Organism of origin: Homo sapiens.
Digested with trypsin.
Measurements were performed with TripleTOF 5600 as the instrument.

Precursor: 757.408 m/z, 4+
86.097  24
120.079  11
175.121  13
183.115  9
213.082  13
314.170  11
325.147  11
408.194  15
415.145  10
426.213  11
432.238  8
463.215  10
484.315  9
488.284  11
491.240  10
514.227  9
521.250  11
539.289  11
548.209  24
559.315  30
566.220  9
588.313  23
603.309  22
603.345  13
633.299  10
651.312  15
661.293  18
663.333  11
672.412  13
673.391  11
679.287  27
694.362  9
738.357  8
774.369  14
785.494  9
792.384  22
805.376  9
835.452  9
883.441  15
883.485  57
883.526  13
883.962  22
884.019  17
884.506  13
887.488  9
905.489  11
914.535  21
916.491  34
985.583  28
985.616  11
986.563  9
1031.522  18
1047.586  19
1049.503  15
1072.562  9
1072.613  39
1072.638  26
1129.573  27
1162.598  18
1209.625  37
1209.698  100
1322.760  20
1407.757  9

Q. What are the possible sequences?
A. ESSFDIILSGLVPGSTTLHSAEILAEIAR (prob. 99%)

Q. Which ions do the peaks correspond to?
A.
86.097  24 immonium L/I
120.079  11 immonium F
175.121  13 y1
183.115  9 ?
213.082  13 ?
314.170  11 ?
325.147  11 ?
408.194  15 ?
415.145  10 ?
426.213  11 ?
432.238  8 ?
463.215  10 ?
484.315  9 ?
488.284  11 y4
491.240  10 ?
514.227  9 ?
521.250  11 ?
539.289  11 ?
548.209  24 b5-H2O
559.315  30 y5
566.220  9 b5
588.313  23 ?
603.309  22 ?
603.345  13 ?
633.299  10 ?
651.312  15 ?
661.293  18 b6-H2O
663.333  11 ?
672.412  13 y6
673.391  11 ?
679.287  27 b6
694.362  9 ?
738.357  8 ?
774.369  14 b7-H2O
785.494  9 y7
792.384  22 b7
805.376  9 ?
835.452  9 ?
883.441  15 ?
883.485  57 y17++
883.526  13 ?
883.962  22 ?
884.019  17 ?
884.506  13 ?
887.488  9 ?
905.489  11 ?
914.535  21 y8
916.491  34 ?
985.583  28 y9
985.616  11 ?
986.563  9 ?
1031.522  18 b10-H2O
1047.586  19 ?
1049.503  15 b10
1072.562  9 ?
1072.613  39 y10
1072.638  26 ?
1129.573  27 ?
1162.598  18 b11
1209.625  37 ?
1209.698  100 ?
1322.760  20 y12
1407.757  9 ?

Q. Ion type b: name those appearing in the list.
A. b5, b6, b7, b10 and b11.